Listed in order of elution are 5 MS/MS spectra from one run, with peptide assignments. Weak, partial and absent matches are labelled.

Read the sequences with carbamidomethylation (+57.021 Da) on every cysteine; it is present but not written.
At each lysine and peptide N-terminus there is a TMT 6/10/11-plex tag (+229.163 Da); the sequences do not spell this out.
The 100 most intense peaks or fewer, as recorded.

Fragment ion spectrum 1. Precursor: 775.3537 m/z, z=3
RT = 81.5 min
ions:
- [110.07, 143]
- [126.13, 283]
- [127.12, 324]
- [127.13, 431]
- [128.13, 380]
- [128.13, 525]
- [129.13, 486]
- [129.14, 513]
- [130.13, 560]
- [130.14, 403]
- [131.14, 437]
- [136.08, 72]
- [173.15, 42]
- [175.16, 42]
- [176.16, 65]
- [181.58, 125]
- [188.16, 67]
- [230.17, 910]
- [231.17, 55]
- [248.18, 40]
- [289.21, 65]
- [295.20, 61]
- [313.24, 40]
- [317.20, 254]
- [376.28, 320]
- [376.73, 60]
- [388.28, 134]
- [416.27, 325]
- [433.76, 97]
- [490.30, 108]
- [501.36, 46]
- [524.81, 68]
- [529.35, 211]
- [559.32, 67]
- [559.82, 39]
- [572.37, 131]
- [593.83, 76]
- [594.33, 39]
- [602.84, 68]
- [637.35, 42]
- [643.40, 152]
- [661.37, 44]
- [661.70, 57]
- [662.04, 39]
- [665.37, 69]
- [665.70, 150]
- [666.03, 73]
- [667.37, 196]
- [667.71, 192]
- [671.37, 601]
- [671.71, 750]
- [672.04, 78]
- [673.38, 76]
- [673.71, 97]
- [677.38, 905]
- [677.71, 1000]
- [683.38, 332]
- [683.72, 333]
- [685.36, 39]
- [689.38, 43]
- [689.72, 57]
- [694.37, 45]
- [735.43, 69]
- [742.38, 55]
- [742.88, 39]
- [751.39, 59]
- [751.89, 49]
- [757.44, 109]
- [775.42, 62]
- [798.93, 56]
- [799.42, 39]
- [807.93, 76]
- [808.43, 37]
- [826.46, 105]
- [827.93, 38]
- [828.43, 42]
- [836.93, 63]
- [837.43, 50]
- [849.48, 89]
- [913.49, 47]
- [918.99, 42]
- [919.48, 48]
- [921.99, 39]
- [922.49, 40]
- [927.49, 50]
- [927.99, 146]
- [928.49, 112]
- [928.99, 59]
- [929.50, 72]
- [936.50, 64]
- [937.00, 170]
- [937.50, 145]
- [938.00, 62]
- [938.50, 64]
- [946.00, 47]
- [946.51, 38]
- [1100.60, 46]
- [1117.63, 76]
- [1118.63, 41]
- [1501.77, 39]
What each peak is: y1 +K (376.28) | y3^2 +GR (295.20) | y4^2 +Y (376.73) | y5^2 +N (433.76) | y6^2 +I (490.30) | b1 +S (317.20) | b2 +V (416.27) | b3 +I (529.35) | b4 +N (643.40) | b5 +N (757.44) | y3-NH3 (572.37) | y4-NH3 (735.43) | y5-NH3 (849.48) | y7-H3PO4^2 (524.81) | b6-H3PO4 (826.46) | b7-H3PO4 (913.49) | a1 (289.21) | a2 (388.28) | a3 (501.36) | Imm-Y (136.08) | intact tag (230.17) | reporter (126.13) | reporter (127.12) | reporter (127.13) | reporter (128.13) | reporter (128.13) | reporter (129.13) | reporter (129.14) | reporter (130.13) | reporter (130.14) | reporter (131.14) | intact tag+i (231.17)
Assignment: SVINNS(ph)SS(ph)S(ph)INYGRK
Estimated probability: 70%
Could also be: SVINNSS(ph)S(ph)S(ph)INYGRK, 20%; SVINNS(ph)S(ph)SS(ph)INYGRK, 5%
Positional isomers that this scan does not fully resolve.
Protein: Eukaryotic translation initiation factor 5B (PF3D7_0607000, C6KSR8); Taxon: Plasmodium falciparum; Neutral mass: 2323.039 Da

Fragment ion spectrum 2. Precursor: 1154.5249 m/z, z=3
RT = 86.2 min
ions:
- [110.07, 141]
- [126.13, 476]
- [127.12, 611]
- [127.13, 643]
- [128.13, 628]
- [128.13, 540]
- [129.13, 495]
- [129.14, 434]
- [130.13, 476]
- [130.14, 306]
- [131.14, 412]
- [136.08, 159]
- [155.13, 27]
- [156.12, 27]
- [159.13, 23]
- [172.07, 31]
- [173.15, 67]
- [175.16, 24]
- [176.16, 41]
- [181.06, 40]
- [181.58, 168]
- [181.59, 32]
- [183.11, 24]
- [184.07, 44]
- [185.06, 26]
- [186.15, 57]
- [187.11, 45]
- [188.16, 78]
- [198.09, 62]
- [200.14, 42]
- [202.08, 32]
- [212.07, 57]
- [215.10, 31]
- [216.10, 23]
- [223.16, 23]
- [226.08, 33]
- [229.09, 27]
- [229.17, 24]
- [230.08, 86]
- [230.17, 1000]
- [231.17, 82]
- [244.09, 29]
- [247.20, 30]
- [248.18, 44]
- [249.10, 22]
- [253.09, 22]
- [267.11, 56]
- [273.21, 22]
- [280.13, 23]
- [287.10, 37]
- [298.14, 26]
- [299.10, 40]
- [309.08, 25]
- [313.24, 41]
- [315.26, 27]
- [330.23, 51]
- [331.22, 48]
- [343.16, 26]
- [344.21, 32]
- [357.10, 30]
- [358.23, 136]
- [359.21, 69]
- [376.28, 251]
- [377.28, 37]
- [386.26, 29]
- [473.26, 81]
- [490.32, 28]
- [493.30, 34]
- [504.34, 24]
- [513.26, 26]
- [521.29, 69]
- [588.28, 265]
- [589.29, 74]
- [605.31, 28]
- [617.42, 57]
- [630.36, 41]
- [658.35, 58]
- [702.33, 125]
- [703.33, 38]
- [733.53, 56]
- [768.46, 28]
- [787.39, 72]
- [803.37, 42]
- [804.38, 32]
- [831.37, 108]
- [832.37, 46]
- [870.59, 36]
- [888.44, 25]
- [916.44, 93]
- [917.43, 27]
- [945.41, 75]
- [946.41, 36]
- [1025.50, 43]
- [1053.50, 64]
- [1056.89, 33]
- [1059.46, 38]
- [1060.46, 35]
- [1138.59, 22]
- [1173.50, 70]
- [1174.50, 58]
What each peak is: y1 +K (376.28) | y2 +Q (504.34) | y3 +L (617.42) | b1 +Q (358.23) | b2 +Y (521.29) | b3 +H (658.35) | b4 +E (787.39) | b5 +E (916.44) | b6 +H (1053.50) | a1 (330.23) | a2 (493.30) | a3 (630.36) | a5 (888.44) | a6 (1025.50) | Imm-H (110.07) | Imm-Y (136.08) | intact tag (230.17) | reporter (126.13) | reporter (127.12) | reporter (127.13) | reporter (128.13) | reporter (128.13) | reporter (129.13) | reporter (129.14) | reporter (130.13) | reporter (130.14) | reporter (131.14) | intact tag+i (231.17) | y1+i (377.28)
Assignment: QYHEEHIY(ph)ESLGS(ph)KDS(ph)QDLQK
Estimated probability: 25%
Could also be: QYHEEHIY(ph)ES(ph)LGSKDS(ph)QDLQK, 25%; QYHEEHIYES(ph)LGS(ph)KDS(ph)QDLQK, 20%; QYHEEHIY(ph)ES(ph)LGS(ph)KDSQDLQK, 20%
Positional isomers that this scan does not fully resolve.
Protein: Malaria antigen (PF3D7_1325400, Q8IE65); Taxon: Plasmodium falciparum; Neutral mass: 3460.553 Da

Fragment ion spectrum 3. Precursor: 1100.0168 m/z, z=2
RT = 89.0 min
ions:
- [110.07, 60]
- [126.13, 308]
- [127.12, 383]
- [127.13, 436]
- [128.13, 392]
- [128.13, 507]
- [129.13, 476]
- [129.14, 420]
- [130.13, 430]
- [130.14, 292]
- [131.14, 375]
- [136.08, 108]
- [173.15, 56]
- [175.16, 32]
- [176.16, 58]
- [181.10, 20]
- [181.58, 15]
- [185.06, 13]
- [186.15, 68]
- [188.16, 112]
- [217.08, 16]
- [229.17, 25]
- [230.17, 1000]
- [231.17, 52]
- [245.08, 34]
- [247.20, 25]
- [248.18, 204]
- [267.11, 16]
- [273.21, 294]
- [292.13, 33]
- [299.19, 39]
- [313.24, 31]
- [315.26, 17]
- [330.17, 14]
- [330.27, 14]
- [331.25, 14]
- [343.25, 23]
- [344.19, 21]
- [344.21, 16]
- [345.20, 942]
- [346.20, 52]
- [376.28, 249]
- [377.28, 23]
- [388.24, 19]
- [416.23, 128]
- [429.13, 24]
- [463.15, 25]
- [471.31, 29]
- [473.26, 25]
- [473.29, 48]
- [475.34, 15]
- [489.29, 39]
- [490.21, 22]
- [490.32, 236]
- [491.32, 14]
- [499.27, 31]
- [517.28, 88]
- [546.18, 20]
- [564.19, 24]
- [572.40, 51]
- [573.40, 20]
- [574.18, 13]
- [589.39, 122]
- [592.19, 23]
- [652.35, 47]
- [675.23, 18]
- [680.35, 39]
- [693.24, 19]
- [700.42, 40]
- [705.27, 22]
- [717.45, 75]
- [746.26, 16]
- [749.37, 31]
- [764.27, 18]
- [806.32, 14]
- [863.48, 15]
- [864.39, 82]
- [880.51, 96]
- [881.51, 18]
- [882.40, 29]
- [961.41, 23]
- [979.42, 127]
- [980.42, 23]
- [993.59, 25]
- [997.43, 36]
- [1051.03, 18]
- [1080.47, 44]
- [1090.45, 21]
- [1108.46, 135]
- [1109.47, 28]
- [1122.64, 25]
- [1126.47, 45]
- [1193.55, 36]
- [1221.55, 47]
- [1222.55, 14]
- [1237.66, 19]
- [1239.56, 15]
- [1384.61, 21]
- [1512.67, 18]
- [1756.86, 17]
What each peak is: y1 +K (376.28) | y2 +N (490.32) | y3 +V (589.39) | y4 +Q (717.45) | y5 +Y (880.51) | y6 +I (993.59) | y7 +E (1122.64) | y8 +D (1237.66) | b1 +N(deam) (345.20) | b2 +A (416.23) | y2-NH3 (473.29) | y4-NH3 (700.42) | y5-NH3 (863.48) | y13-H3PO4 (1756.86) | b3-H3PO4 (499.27) | b5-H3PO4 (749.37) | b6-H3PO4 (864.39) | b7-H3PO4 (979.42) | b8-H3PO4 (1108.46) | b9-H3PO4 (1221.55) | b10-H3PO4 (1384.61) | b11-H3PO4 (1512.67) | a2 (388.24) | parent-H3PO4^2 (1051.03) | int. DE-CO (217.08) | int. DE (245.08) | int. YQ (292.13) | Imm-Y (136.08) | intact tag (230.17) | reporter (126.13) | reporter (127.12) | reporter (127.13) | reporter (128.13) | reporter (128.13) | reporter (129.13) | reporter (129.14) | reporter (130.13) | reporter (130.14) | reporter (131.14) | intact tag+i (231.17) | b1+i (346.20) | y1+i (377.28) | y2+i (491.32) | y5+i (881.51) | b7-H3PO4+i (980.42) | b8-H3PO4+i (1109.47) | b9-H3PO4+i (1222.55)
Assignment: N(deam)AT(ph)YSDDEIYQVNK
Estimated probability: 90%
Intensity explained: 80%; Bonds covered: 10 of 13; Protein: BOS complex subunit TMEM147 (PF3D7_1007000, Q8IJX1); Taxon: Plasmodium falciparum; Neutral mass: 2198.019 Da

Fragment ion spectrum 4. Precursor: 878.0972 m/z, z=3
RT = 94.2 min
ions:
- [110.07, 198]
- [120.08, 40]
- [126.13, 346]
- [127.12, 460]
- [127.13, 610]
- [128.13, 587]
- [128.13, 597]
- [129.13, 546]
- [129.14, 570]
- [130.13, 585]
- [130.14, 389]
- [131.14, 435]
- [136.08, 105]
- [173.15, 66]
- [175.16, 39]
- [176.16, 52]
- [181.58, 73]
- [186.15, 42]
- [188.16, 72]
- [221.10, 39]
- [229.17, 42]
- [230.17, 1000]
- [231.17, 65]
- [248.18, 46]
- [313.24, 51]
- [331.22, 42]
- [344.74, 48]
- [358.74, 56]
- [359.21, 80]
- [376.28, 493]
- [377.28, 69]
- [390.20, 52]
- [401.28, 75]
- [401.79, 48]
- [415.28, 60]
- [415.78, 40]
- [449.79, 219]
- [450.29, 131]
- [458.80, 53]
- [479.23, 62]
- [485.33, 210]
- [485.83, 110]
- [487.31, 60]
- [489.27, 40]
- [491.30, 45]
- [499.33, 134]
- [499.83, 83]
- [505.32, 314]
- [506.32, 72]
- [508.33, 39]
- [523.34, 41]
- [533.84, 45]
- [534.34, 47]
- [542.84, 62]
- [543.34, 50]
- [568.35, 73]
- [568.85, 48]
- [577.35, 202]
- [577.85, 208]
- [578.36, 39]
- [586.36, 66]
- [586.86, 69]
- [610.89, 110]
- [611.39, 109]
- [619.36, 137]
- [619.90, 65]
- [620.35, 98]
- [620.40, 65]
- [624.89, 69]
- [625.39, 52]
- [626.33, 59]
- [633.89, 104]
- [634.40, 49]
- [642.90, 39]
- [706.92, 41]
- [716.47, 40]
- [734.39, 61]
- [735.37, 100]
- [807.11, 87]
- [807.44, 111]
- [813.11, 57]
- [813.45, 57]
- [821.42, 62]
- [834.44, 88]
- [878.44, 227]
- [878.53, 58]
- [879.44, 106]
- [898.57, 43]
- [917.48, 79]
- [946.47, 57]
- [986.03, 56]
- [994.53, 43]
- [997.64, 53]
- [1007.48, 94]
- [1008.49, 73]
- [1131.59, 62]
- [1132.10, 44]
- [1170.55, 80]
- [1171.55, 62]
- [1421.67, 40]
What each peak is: y1 +K (376.28) | y2 +E (505.32) | y3 +N (619.36) | y4 +N(deam) (734.39) | b1 +E (359.21) | b2 +K (716.47) | b2^2 (358.74) | b3^2 +L (415.28) | b4^2 +S (458.80) | b5^2 +V (508.33) | y2-H2O (487.31) | b4-H2O (898.57) | b4-H2O^2 (449.79) | b5-H2O (997.64) | b5-H2O^2 (499.33) | b6-H3PO4^2 (542.84) | b7-H3PO4^2 (586.36) | b8-H3PO4^2 (642.90) | a1 (331.22) | Imm-Y (136.08) | intact tag (230.17) | reporter (126.13) | reporter (127.12) | reporter (127.13) | reporter (128.13) | reporter (128.13) | reporter (129.13) | reporter (129.14) | reporter (130.13) | reporter (130.14) | reporter (131.14) | intact tag+i (231.17) | y1+i (377.28) | b3^2+i (415.78) | b4-H2O^2+i (450.29) | b5-H2O^2+i (499.83) | y2+i (506.32) | b6-H3PO4^2+i (543.34) | b7-H3PO4^2+i (586.86)
Assignment: EKLSVS(ph)SIYEGS(ph)N(deam)NEK
Estimated probability: 55%
Could also be: EKLSVS(ph)SIYEGS(ph)NN(deam)EK, 35%
Protein: Polyadenylate-binding protein-interacting protein 1, putative (PF3D7_1107300, Q8IIS9); Taxon: Plasmodium falciparum; Neutral mass: 2631.270 Da

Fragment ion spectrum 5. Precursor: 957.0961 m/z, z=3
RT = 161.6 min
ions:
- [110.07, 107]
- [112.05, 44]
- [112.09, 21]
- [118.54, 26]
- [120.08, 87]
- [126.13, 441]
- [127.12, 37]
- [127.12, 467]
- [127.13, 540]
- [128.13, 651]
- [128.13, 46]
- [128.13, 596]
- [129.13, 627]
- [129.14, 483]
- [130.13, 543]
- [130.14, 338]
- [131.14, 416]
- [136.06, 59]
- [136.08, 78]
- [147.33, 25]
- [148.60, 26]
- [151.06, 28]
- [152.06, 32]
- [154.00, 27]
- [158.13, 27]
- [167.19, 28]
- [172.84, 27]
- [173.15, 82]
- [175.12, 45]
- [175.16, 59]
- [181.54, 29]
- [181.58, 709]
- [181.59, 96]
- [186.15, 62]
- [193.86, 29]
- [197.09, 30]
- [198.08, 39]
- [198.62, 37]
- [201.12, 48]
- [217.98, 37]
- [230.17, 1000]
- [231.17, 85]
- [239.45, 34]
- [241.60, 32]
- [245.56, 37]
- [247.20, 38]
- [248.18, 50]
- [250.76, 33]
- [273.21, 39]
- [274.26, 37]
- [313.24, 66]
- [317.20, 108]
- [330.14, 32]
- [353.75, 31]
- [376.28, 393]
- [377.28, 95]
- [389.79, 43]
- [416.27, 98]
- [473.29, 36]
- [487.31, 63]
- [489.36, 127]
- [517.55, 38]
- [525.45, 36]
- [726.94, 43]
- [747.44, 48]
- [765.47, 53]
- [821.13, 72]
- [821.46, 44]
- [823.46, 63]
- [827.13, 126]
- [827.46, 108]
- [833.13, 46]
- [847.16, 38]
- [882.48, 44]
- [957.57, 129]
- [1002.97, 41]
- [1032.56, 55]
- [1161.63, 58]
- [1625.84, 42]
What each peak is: y1 +K (376.28) | y2 +I (489.36) | y4 +FE (765.47) | b1 +S (317.20) | b2 +V (416.27) | b3 +A (487.31) | Imm-F (120.08) | Imm-Y (136.08) | intact tag (230.17) | reporter (126.13) | reporter (127.12) | reporter (127.12) | reporter (127.13) | reporter (128.13) | reporter (128.13) | reporter (128.13) | reporter (129.13) | reporter (129.14) | reporter (130.13) | reporter (130.14) | reporter (131.14) | intact tag+i (231.17) | y1+i (377.28)
Assignment: SVAS(ph)S(ph)S(ph)S(ph)TYKDNVFEIK
Estimated probability: 10%
Could also be: SVAS(ph)S(ph)SS(ph)T(ph)YKDNVFEIK, 5%; SVAS(ph)S(ph)SS(ph)TY(ph)KDNVFEIK, 5%; SVAS(ph)S(ph)S(ph)ST(ph)YKDNVFEIK, 5%
Positional isomers that this scan does not fully resolve.
Neutral mass: 2868.266 Da

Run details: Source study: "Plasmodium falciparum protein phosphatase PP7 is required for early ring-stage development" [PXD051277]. The sample was taken from Plasmodium falciparum 3D7. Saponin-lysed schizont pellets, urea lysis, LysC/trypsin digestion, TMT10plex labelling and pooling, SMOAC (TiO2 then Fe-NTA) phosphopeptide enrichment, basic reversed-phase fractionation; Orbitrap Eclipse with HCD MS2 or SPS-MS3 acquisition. Conditions of this sample: strain: 3D7 DiCre PP7-HA:loxP; material: schizonts (saponin-lysed parasite pellet); medium: RPMI 1640 with Albumax II in human erythrocytes; extract: SMOAC phosphopeptide enrichment, basic reversed-phase fractionation; tmt channels: vehicle (DMSO) vs rapamycin-induced PP7 disruption, 5 each; fraction: fraction 4. Digestion protease: trypsin. Instrument and fragmentation method: Orbitrap Eclipse, HCD.